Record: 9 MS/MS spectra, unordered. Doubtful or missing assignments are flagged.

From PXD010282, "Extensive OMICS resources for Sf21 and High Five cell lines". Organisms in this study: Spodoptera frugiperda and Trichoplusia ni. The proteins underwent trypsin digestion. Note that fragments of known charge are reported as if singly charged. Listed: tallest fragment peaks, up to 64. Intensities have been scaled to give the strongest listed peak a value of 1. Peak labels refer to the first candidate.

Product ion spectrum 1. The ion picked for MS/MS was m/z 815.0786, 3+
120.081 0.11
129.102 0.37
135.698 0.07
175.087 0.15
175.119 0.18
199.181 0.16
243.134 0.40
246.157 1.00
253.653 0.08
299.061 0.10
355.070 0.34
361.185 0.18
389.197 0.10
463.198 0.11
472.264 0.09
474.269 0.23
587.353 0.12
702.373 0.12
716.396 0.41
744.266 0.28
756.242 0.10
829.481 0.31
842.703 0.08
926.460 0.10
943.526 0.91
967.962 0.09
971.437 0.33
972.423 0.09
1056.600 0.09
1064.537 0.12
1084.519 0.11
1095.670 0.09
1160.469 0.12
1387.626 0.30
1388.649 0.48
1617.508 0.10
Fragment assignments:
- 246.157: y2
- 943.526: y8
- 716.396: y6
- 243.134: internal-LE
- 971.437: b9
- 829.481: y7
- 1387.626: b13
- 474.269: y4
- 175.119: y1
- 361.185: y3
- 587.353: y5
- 1084.519: b10
- 1056.600: y9
- 472.264: y8^2+
Match: VKPAEEDSDITSDINLELLN[Deamidated]AR (98%)
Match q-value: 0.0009
Protein match: RNA helicase (LOC113502214, A0A7E5WGD4)
Organism: Trichoplusia ni
Order not shown by the fragments: V1-D9, T11-D13

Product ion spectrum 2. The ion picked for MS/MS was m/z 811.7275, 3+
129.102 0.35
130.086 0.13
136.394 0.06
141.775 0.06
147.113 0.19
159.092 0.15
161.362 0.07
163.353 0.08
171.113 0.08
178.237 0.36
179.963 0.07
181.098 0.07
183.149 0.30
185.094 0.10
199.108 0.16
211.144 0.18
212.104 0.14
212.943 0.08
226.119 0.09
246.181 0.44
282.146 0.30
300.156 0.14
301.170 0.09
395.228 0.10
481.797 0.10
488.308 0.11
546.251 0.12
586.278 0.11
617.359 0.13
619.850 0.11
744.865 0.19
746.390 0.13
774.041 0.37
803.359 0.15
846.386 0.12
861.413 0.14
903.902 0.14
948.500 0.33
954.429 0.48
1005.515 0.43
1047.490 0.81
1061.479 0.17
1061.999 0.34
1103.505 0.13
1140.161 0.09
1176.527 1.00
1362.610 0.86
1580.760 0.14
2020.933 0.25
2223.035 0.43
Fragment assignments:
- 1176.527: y10
- 1362.610: y11
- 1047.490: y9
- 954.429: y16^2+
- 246.181: y2
- 2223.035: y19
- 129.102: y1-18
- 183.149: a2
- 282.146: internal-PTT-18
- 2020.933: y17
- 147.113: y1
- 211.144: b2
- 1061.479: y18^2+
- 199.108: internal-PT
- 159.092: immonium W
- 861.413: y7
- 300.156: internal-PTT
- 903.902: y15^2+
- 130.086: y1-17
- 1103.505: y19-17^2+
- 746.390: y6
- 617.359: y5
- 846.386: y14^2+
- 488.308: y4
- 395.228: b4-18
- 171.113: internal-PT-28
- 181.098: internal-PT-18
Match: LPTTLTN[Deamidated]SNKWEGEDEEEIVK (75%) or LPTTLTNSN[Deamidated]KWEGEDEEEIVK (25%)
Positional isomers that this scan does not fully resolve.
Protein match: Eukaryotic translation initiation factor 3 subunit J (LOC113505388, A0A7E5WTG1)
Organism: Trichoplusia ni

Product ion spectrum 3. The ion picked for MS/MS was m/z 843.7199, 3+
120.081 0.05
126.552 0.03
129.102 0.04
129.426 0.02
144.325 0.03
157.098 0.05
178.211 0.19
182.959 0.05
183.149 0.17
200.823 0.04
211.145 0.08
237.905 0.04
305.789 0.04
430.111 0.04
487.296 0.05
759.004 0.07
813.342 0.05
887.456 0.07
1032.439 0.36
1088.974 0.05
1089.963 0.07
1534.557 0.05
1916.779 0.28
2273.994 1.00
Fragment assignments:
- 2273.994: y20
- 1032.439: y18^2+
- 1916.779: y17
- 183.149: internal-PL-28
- 211.145: internal-PL
- 887.456: y8
- 1088.974: y19^2+
- 120.081: immonium F
- 157.098: b2
- 487.296: y4
- 129.102: a2
Match: GVVPLFGSEDEC[Carbamidomethyl]TTQGLDDLAQR plus a sodium ion in place of a proton (+21.982 Da), site not determined (40%)

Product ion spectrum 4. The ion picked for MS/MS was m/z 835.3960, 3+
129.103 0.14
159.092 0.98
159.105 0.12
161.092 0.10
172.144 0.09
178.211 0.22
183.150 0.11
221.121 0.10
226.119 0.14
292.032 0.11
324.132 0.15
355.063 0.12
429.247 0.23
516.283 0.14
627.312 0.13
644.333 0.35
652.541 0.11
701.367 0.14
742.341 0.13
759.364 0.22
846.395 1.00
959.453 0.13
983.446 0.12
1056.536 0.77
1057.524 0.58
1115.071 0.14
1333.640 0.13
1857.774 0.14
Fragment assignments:
- 846.395: y8
- 159.092: immonium W
- 1056.536: y10
- 644.333: y6
- 429.247: y4
- 759.364: y7
- 226.119: internal-QP
- 129.103: y1-18
- 516.283: y5
- 627.312: y6-17
- 742.341: y7-17
- 161.092: a2
Match: TSWNMTENKVEQPLSN[Deamidated]QSPANK (85%)
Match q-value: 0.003
Protein match: ubiquitinyl hydrolase 1 (LOC113501340, A0A7E5WC24)
Organism: Trichoplusia ni
Order not shown by the fragments: T1-Q12, P13-L14, P19-K22

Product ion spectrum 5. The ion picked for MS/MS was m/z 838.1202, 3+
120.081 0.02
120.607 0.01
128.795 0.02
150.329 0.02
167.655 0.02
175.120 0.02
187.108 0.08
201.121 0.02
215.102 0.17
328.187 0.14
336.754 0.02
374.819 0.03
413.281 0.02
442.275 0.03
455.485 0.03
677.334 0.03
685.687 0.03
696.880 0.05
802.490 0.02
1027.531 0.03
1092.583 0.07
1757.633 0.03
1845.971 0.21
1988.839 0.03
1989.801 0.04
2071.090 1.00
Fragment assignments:
- 2071.090: y18
- 1845.971: y16
- 215.102: b2
- 328.187: b3
- 187.108: a2
- 1092.583: y19^2+
- 696.880: y11^2+
- 1027.531: y18-17^2+
- 175.120: y1
- 120.081: immonium F
Match: DVILPQGPLADFSHTIEPHLRR selected as M+1 (90%)
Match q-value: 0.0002
Protein match: Ribosome assembly factor mrt4 (LOC113496324, A0A7E5VSL1)
Organism: Trichoplusia ni
Order not shown by the fragments: D1-V2, P5-Q6, G7-D11, F12-R21

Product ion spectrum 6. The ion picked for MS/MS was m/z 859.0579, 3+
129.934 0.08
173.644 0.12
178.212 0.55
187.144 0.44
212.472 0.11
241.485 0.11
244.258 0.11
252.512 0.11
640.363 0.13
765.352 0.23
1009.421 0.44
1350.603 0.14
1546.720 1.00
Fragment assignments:
- 1546.720: y13
- 187.144: a2
- 1009.421: y8
- 765.352: y6
- 1350.603: y11
Match: TLNNGEN[Deamidated]GDIPVNNIEDMTDRDK (25%) or TLNN[Deamidated]GENGDIPVNNIEDMTDRDK (25%) or TLN[Deamidated]NGENGDIPVNNIEDMTDRDK (5%)

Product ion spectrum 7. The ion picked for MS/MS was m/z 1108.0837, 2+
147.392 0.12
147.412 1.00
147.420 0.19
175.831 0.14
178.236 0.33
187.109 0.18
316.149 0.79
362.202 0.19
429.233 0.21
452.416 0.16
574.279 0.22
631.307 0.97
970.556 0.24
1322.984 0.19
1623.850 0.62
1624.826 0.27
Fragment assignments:
- 631.307: y7
- 316.149: b3
- 1623.850: y16
- 970.556: y10
- 574.279: y6
- 429.233: b4
- 362.202: y4
- 187.109: b2
Match: SVELYPNQSLNLIIGPN[Deamidated]GTGK (90%)
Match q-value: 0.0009
Order not shown by the fragments: S1-V2, P6-N11, P16-N17, G18-K21

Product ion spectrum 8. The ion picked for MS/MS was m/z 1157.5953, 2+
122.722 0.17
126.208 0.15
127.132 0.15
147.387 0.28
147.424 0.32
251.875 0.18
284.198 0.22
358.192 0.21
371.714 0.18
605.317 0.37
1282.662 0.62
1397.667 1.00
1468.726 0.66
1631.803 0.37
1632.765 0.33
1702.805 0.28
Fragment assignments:
- 1397.667: y13
- 1468.726: y14
- 1282.662: y12
- 1631.803: y15
- 605.317: y5
- 1702.805: y16
- 284.198: b3
Match: LGLVQTAYAN[Deamidated]GAATTYITDELK (90%)
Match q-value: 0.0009
Protein match: Phosphoacetylglucosamine mutase (LOC113495499, A0A7E5VP73)
Organism: Trichoplusia ni
Order not shown by the fragments: L1-L3, V4-T6, G11-I17, T18-K22

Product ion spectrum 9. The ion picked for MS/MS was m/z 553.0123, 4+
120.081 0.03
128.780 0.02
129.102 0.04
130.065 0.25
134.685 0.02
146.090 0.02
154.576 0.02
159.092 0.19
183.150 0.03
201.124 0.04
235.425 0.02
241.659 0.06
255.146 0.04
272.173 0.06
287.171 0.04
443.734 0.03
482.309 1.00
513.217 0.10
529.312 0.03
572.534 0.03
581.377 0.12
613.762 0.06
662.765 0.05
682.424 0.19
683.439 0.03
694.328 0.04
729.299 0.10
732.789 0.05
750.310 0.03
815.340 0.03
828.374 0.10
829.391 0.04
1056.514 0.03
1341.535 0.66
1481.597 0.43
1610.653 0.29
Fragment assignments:
- 482.309: y4
- 1341.535: b12
- 1610.653: b14-18
- 682.424: y6
- 159.092: immonium W
- 581.377: y5
- 513.217: b9^2+
- 241.659: y4^2+
- 272.173: y2
- 613.762: b11^2+
- 662.765: b12-17^2+
- 694.328: b6
- 255.146: y2-17
- 201.124: internal-TV
Match: RDEVGHESN[Deamidated]SNDWTVPLPR (75%) or RDEVGHESNSN[Deamidated]DWTVPLPR (10%)
Positional isomers that this scan does not fully resolve.
Protein match: RNA helicase (LOC113492699, A0A7E5VCU1)
Organism: Trichoplusia ni